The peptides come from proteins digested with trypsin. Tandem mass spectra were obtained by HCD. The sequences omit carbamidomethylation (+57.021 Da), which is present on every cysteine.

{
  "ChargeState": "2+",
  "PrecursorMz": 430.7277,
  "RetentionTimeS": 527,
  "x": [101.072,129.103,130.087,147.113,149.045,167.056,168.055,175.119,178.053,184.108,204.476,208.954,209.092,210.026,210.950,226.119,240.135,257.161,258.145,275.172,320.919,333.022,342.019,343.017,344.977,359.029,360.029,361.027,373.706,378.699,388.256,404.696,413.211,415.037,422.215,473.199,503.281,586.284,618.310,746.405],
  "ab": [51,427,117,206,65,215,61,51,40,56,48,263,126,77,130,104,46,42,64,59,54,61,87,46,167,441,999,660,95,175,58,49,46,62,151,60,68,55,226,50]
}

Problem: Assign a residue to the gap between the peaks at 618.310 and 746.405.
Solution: That is a gap of 128.095, so it matches lysine (K) (residue mass 128.095).

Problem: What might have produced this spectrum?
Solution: NKDDIQK
Confidence: 0.99
Next best: none close

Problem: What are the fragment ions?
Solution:
| m/z | ion |
|---|---|
| 101.072 | immonium Q |
| 129.103 | y(1)-18 |
| 130.087 | y(1)-17 |
| 147.113 | y(1) |
| 226.119 | b(2)-17 |
| 257.161 | y(2)-18 |
| 258.145 | y(2)-17 |
| 275.172 | y(2) |
| 373.706 | y(6)^2 |
| 388.256 | y(3) |
| 422.215 | parent-17^2 |
| 473.199 | b(4) |
| 503.281 | y(4) |
| 586.284 | b(5) |
| 618.310 | y(5) |
| 746.405 | y(6) |

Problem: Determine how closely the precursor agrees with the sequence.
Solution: The error is +1.0 ppm relative to the theoretical m/z of 430.7272.